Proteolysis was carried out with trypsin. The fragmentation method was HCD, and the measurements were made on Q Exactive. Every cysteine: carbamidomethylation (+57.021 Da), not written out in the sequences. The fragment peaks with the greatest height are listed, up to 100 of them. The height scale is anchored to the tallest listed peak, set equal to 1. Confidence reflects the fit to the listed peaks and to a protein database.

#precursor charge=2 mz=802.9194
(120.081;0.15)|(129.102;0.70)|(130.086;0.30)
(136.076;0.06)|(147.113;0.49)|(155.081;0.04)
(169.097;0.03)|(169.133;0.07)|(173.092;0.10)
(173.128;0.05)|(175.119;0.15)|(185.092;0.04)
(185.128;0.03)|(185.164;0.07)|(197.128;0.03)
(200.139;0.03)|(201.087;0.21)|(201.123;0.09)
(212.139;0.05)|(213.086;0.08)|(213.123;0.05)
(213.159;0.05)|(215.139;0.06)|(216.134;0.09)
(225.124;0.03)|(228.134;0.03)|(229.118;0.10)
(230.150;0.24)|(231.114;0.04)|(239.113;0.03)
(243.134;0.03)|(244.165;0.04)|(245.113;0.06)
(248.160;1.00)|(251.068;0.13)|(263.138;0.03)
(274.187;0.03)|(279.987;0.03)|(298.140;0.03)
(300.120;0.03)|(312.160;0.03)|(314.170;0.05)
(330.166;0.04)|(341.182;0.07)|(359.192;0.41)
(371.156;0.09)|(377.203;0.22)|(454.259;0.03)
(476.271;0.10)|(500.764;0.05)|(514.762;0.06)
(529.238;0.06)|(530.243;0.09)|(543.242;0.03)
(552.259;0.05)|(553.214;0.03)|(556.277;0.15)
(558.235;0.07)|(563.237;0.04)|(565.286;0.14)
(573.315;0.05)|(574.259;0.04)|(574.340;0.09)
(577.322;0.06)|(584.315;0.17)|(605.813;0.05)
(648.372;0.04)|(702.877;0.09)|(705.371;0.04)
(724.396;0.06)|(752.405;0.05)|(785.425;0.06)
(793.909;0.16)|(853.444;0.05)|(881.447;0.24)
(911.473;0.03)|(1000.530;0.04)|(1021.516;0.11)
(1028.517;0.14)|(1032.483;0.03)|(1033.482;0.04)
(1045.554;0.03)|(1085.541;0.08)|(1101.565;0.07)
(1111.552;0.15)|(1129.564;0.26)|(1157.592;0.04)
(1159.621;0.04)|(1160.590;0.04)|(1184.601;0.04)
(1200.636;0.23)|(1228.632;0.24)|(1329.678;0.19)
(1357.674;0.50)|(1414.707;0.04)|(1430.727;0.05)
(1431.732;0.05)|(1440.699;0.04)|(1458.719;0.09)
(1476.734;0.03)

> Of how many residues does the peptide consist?
Residue count: 14.

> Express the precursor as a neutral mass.
1603.824 Da, from (m/z − 1.00728) × 2.

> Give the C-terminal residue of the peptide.
Lysine (K).

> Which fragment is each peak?
248.16: y2+; 129.10: y1-H2O+; 1357.67: b12+; 147.11: y1+; 359.19: y3-H2O+; 130.09: y1-NH3+; 1129.56: b10+; 230.15: y2-H2O+; 881.45: b8+; 1228.63: b11+; 1200.64: a11+; 377.20: y3+; 201.09: b2+; 1329.68: a12+; 584.32: b5+; 793.91: precursor-H2O++; 556.28: b10-H2O++; 1111.55: b10-H2O+; 120.08: F immonium; 1028.52: b9+; 565.29: b10++; 1021.52: y9+; 173.09: a2+; 229.12: int(VE); 476.27: y4+; 1458.72: b13+; 702.88: y12++; 201.12: int(TV); 1101.57: a10+; 215.14: int(EI-CO); 514.76: b9++; 577.32: y5+; 752.41: b7+; 173.13: int(TV-CO); 1431.73: a13+ isotope; 605.81: b11-H2O++; 1430.73: a13+; 314.17: b3+; 1159.62: y10-H2O+; 330.17: int(TVE); 1160.59: y10-NH3+; 1440.70: b13-H2O+; 298.14: int(PAE); 169.10: int(PA); 243.13: int(EI); 225.12: int(EI-H2O); 228.13: int(IN); 200.14: int(IN-CO)

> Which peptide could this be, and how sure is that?
- AEINRPAEFTVETK	very high, 99%

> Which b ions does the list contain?
b2, b3, b5, b7, b8, b9, b10, b11, b12 and b13.

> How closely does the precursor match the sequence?
m/z (calc) = 802.9176; error = +2.3 ppm.

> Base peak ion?
The ion y2+ accounts for m/z 248.160: the last 2 residues (TK), charge 1+.

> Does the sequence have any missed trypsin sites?
It has none.